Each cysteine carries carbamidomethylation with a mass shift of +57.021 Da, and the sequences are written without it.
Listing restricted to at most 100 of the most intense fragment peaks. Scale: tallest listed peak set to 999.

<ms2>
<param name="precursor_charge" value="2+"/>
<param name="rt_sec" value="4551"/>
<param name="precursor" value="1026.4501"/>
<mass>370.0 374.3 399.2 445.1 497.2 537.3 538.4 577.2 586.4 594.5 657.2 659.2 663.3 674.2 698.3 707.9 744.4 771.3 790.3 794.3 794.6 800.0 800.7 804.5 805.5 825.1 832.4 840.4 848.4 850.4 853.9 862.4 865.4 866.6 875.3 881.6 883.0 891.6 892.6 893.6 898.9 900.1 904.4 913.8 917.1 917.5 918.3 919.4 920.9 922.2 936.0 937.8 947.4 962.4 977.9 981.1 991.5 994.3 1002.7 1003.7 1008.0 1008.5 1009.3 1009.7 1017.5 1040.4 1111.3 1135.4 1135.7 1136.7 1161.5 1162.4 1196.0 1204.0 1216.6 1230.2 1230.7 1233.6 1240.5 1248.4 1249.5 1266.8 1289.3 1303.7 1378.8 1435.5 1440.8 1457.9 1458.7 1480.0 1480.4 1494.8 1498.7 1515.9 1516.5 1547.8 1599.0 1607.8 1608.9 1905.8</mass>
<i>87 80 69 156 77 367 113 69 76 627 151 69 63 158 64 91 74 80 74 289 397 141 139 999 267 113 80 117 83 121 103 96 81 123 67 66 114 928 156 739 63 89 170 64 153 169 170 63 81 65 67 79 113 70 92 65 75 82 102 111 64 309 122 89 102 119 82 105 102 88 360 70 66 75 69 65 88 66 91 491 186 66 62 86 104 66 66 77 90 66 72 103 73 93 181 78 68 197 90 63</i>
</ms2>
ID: [Acetyl]-SDEANDNEDESPLGPPPVK [99%]
Mods: acetylation on the N-terminus
Chemical formula: C85H130N22O37
Precursor error: -5.4 ppm
Bond coverage: 9 of 18
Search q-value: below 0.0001
From protein: EF-hand domain-containing protein (AB1Y20_021838, A0AB34JKY0)
Species: Prymnesium parvum
Measured neutral mass: 2050.886 Da
Order not fixed by the main ion series: S1-D2, N5-D6, N7-E8, D9-E10, P12-L13, P15-K19
Identified fragments:
| m/z | ion |
|---|---|
| 374.3 | b3 |
| 445.1 | b4 |
| 537.3 | y5 |
| 538.4 | y5+i |
| 577.2 | y6-17 |
| 594.5 | y6 |
| 657.2 | b6-17 |
| 674.2 | b6 |
| 771.3 | b7-17 |
| 804.5 | y8 |
| 805.5 | y8+i |
| 891.6 | y9 |
| 892.6 | y9+i |
| 900.1 | b8-17 |
| 904.4 | y17^2 |
| 917.5 | b8 |
| 1017.5 | precursor-18^2 |
| 1135.4 | y11 |
| 1161.5 | b10 |
| 1162.4 | b10+i |
| 1248.4 | b11 |
| 1249.5 | b11+i |
| 1378.8 | y13 |
| 1458.7 | b13 |
| 1498.7 | b14-17 |
| 1607.8 | y15 |
| 1608.9 | y15+i |

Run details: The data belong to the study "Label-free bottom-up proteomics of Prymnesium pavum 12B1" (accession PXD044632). The sample under study is from Prymnesium parvum. Conditions of this sample: strain: 12B1; material: lyophilized cell pellet; extract: tryptic peptides (urea/SDS lysate). The digestion used trypsin. MS instrument: Orbitrap Fusion | fragmentation: CID. Fragment m/z values are accurate only to about 0.5.